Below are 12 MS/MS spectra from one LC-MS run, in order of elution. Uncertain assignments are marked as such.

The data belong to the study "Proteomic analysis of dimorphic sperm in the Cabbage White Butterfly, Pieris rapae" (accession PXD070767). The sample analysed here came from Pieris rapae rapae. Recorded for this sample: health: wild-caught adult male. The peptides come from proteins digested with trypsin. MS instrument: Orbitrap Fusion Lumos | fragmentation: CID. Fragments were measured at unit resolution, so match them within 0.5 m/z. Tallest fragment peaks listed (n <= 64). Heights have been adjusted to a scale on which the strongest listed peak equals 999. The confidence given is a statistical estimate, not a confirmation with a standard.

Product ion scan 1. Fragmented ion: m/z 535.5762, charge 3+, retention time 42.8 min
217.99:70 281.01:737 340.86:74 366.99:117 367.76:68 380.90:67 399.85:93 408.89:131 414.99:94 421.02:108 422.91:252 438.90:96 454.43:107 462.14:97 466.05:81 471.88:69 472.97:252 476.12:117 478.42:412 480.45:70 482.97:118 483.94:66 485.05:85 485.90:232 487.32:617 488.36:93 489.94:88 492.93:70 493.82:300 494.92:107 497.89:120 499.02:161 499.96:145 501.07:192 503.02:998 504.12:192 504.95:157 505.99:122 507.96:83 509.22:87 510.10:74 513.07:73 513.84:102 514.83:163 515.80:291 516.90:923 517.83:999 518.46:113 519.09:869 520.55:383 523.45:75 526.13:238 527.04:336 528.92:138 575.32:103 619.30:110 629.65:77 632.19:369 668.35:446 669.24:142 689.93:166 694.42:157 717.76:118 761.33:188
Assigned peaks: y2 217.99, y4 462.14, y5 575.32, y6 632.19, y7 761.33, y9^2 493.82, y12^2 668.35, b3 366.99, b5 619.30, b7^2 422.91, b8^2 487.32, b9^2 515.80, b11^2 629.65, b12^2 694.42, y13^3 or b8-H2O^2 478.42
Possible identities: {"[Carbamidomethyl]-DPPHDPQEGLDEAK": "moderate, 70%", "another sequence or form": "very low, 30%"}

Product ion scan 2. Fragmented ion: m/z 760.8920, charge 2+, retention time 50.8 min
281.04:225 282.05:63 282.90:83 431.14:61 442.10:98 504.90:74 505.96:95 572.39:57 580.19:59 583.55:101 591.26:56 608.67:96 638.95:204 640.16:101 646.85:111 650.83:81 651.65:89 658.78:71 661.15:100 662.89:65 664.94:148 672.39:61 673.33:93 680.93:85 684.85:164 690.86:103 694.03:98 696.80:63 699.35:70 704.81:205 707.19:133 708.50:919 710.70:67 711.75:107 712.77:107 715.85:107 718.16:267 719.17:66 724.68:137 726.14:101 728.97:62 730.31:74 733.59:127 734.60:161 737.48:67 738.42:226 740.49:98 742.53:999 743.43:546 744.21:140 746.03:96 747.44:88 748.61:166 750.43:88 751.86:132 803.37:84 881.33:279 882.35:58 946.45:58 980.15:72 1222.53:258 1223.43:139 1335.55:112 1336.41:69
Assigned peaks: y5 661.15, y6 718.16, y7 881.33, y10 1222.53, y11 1335.55, b6 803.37, b2-H2O 281.04, precursor-H2O^2 751.86, y6+i 719.17, y7+i 882.35, y10+i 1223.43, y11+i 1336.41
Possible identities: {"[Carbamidomethyl]-KIEIVYGPEC[Carbamidomethyl]QK": "very low, 35%", "another sequence or form": "moderate, 65%"}

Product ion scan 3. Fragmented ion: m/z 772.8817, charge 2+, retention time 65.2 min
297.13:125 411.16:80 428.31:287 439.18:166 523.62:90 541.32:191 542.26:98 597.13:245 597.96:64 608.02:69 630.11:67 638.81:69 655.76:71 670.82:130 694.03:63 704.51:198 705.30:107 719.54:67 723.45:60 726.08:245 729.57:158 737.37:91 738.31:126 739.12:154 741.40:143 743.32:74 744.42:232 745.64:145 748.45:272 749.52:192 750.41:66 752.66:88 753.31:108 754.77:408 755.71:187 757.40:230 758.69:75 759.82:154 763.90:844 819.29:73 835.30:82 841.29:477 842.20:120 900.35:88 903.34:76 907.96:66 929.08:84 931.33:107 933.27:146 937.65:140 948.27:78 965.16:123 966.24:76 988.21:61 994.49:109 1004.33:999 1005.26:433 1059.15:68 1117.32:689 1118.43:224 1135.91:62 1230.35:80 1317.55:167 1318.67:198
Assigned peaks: y3 439.18, y5 597.13, y6 726.08, y7 841.29, y8 1004.33, y9 1117.32, y10 1230.35, y11 1317.55, b4 428.31, b5 541.32, b6 704.51, b7 819.29, b8 948.27, b3-H2O 297.13, b4-NH3 411.16, b8-NH3 931.33, b9-NH3 988.21, precursor-H2O^2 763.90, y5+i 597.96, y7+i 842.20, y8+i 1005.26, y9+i 1118.43
Possible identities: {"INSLLYDQ[Deamidated]GTTYR": "very high, 99%"}

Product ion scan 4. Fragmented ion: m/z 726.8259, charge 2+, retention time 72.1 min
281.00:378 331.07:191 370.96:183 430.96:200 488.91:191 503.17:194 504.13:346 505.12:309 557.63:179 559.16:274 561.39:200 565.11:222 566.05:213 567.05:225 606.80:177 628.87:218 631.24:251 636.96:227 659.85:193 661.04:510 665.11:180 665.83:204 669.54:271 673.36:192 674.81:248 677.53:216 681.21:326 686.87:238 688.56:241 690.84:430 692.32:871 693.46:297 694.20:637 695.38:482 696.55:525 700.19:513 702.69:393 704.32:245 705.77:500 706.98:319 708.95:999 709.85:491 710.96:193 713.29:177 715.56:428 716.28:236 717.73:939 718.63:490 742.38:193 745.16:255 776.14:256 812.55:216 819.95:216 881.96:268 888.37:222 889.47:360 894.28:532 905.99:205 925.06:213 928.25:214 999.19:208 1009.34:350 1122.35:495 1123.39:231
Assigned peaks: y5 565.11, y6 694.20, y8 894.28, y9 1009.34, y10 1122.35, b2 331.07, b4 559.16, b7 888.37, precursor-H2O^2 717.73, y10+i 1123.39
Possible identities: {"[Carbamidomethyl]-LC[Carbamidomethyl]LDSIEGMSDR": "very low, 35%", "another sequence or form": "moderate, 65%"}

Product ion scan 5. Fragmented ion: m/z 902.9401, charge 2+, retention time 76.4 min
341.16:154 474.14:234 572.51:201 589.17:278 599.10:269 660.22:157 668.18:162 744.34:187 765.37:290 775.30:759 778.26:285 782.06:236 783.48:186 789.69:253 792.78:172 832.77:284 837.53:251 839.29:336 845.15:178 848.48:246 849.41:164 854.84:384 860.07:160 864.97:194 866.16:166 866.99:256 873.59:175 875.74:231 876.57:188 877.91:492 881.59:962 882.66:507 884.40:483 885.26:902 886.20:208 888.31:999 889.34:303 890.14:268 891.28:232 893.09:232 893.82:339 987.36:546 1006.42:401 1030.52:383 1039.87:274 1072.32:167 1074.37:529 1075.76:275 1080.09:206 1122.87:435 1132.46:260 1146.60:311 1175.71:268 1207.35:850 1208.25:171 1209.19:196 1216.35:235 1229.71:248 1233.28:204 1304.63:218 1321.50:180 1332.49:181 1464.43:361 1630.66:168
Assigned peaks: y4 474.14, y5 589.17, y6 660.22, y7 775.30, y8 888.31, y9 987.36, y10 1074.37, y11 1175.71, y12 1304.63, y13 1464.43, b3 341.16, b9 1030.52, b11 1216.35, b15 1630.66, precursor-H2O^2 893.82, y8+i 889.34
Possible identities: {"[Carbamidomethyl]-GLIC[Carbamidomethyl]ETSVLDADEGIR": "moderate, 70%", "another sequence or form": "very low, 30%"}

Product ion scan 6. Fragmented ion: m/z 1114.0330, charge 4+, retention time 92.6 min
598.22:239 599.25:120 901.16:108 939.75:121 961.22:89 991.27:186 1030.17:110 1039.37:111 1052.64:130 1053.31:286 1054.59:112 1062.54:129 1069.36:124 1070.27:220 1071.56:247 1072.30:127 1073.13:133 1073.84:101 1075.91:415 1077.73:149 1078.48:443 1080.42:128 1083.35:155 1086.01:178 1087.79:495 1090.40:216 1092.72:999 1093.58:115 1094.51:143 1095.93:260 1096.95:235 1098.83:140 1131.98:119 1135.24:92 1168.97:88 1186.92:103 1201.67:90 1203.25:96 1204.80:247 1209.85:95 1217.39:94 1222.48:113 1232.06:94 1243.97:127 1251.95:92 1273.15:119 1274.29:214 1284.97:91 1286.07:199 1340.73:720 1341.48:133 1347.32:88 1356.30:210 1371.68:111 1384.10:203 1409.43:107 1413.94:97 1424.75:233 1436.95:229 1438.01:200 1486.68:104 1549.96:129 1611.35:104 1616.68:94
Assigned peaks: y20^2 1083.35, y29^2 1611.35, b14 1616.68, b29^2 1549.96
Possible identities: {"HSYGNAEQDDLWAELTQEAQKAGGLTANVTVKEVM[Oxidation]DTWTK as its M+2 isotope": "very low, 30%", "another sequence or form": "moderate, 70%"}

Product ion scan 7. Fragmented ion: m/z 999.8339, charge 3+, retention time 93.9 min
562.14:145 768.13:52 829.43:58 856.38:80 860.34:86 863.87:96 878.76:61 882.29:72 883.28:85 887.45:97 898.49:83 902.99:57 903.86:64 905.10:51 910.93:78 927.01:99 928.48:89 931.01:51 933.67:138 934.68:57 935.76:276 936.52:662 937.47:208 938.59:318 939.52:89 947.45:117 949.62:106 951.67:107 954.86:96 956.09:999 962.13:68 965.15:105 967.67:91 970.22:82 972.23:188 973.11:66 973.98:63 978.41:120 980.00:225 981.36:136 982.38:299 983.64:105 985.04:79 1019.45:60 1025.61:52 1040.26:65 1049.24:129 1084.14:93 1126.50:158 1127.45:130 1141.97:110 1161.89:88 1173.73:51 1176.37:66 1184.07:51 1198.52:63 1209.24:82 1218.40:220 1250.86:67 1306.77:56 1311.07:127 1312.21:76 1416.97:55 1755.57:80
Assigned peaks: y4 562.14, y7 860.34, y14^2 887.45, y15^2 935.76, y17^2 1049.24, y19^2 1141.97, y20^2 1198.52, b7 829.43, b10 1126.50, b16^2 947.45, b20^2 1161.89, b21^2 1218.40, b22^2 1311.07, y15-H2O^2 927.01, y16-H2O^2 983.64, y17-H2O^2 1040.26, b8-NH3 883.28, b21-H2O^2 1209.24, b10+i 1127.45
Possible identities: {"ETEEILNAILPPKEWEEDGQIWTQK as its M+1 isotope": "very high, 98%"}

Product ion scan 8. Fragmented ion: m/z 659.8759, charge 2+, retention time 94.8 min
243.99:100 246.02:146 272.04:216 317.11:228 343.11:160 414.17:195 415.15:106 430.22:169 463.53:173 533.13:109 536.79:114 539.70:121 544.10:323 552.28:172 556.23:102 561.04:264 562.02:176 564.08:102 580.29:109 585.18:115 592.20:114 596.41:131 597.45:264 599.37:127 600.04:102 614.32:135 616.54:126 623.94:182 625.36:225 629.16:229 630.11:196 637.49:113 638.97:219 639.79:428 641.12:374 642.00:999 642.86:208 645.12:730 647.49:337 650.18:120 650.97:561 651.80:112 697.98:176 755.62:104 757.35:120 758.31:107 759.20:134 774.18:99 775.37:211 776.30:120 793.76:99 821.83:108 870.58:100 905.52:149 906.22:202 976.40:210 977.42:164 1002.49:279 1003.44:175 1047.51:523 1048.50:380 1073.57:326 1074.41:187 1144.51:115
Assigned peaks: y2 246.02, y3 317.11, y4 430.22, y5 544.10, y6 645.12, y8 905.52, y9 976.40, y10 1047.51, b2 272.04, b3 343.11, b4 414.17, b7 775.37, b9 1002.49, b10 1073.57, b11 1144.51, b7-H2O 757.35, a2 243.99, a5 533.13, precursor-H2O^2 650.97, b7+i 776.30, y9+i 977.42, b9+i 1003.44, y10+i 1048.50, b10+i 1074.41
Possible identities: {"[Carbamidomethyl]-TLAAFLTNLAAR": "moderate, 75%", "another sequence or form": "very low, 25%"}

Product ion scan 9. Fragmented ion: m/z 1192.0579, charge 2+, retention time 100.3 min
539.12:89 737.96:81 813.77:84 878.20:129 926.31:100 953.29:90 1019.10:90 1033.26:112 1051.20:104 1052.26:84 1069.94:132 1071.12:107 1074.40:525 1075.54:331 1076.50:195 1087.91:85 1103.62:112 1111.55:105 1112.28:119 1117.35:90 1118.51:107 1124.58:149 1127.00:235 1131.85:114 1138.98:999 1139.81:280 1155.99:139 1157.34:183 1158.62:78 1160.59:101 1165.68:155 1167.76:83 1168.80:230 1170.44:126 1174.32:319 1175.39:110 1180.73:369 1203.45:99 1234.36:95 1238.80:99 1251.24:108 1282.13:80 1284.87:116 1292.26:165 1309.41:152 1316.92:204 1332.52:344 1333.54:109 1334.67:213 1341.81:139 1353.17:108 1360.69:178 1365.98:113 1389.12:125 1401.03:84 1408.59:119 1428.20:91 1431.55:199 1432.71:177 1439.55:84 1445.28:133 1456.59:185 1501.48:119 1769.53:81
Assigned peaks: y7 878.20, y9 1074.40, y10 1203.45, y11 1332.52, y12 1431.55, b6 737.96, b9 1051.20, b11 1309.41, b9-H2O 1033.26, b9+i 1052.26, y9+i 1075.54, y11+i 1333.54, y12+i 1432.71
Possible identities: {"TGDYWN[Deamidated]DVVEEPVNTDLFLR": "moderate, 75%", "another sequence or form": "very low, 25%"}

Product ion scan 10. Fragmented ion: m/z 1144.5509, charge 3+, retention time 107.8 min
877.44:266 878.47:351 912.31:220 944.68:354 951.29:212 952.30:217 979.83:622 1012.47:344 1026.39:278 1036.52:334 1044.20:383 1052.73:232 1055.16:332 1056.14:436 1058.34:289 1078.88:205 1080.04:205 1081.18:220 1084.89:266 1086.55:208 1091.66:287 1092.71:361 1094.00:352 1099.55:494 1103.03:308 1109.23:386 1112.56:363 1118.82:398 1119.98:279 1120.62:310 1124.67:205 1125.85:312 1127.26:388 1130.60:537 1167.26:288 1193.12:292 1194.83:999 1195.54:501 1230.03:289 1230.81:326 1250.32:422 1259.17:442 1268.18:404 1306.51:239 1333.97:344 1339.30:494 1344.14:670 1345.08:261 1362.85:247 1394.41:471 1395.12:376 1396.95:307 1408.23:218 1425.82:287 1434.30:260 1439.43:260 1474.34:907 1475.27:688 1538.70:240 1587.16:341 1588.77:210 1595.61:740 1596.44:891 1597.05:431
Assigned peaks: y11 1167.26, y12 1268.18, y15 1439.43, y21^2 1092.71, y23^2 1194.83, y27^2 1394.41, y30^2 1595.61, b9 1044.20, b13 or y28^2 1474.34
Possible identities: {"[Carbamidomethyl]-LADQC[Carbamidomethyl]TGLQGFLIFHSFGGGTGSGFASLLMER": "low, 40%", "another sequence or form": "low, 60%"}

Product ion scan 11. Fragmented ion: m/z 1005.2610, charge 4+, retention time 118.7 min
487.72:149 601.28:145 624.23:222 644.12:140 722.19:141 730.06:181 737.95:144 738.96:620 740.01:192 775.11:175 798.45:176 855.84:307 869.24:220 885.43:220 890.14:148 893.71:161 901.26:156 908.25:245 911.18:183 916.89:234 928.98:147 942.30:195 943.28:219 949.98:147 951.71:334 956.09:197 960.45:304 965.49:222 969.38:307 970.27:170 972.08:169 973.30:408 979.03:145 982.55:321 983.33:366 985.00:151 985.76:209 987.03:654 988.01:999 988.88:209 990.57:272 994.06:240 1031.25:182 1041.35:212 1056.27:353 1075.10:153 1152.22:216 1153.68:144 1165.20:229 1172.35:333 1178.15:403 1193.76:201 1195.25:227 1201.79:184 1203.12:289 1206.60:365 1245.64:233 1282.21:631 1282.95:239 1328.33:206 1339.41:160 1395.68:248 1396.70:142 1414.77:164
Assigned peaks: no ion series assigned
Possible identities: no confident match

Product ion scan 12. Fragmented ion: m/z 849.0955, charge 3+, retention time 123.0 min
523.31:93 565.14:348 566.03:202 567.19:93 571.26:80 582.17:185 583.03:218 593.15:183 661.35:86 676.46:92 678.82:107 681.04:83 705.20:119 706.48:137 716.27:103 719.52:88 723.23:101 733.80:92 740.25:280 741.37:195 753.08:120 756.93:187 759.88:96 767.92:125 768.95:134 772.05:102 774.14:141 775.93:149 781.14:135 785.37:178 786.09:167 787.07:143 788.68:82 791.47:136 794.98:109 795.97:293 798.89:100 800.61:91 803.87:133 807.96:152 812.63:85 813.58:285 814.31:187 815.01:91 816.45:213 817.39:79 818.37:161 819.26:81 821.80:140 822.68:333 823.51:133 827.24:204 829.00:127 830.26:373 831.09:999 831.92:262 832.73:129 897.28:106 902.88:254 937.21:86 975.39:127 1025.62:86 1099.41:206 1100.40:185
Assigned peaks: y5 593.15, y6 740.25, y9 1099.41, y13^2 785.37, b9 975.39, b16^2 902.88, b13^2 or y6-NH3 723.23
Possible identities: {"DKSDLIFGVEQNVDMIFASFIR as its M+1 isotope": "low, 50%", "another sequence or form": "low, 50%"}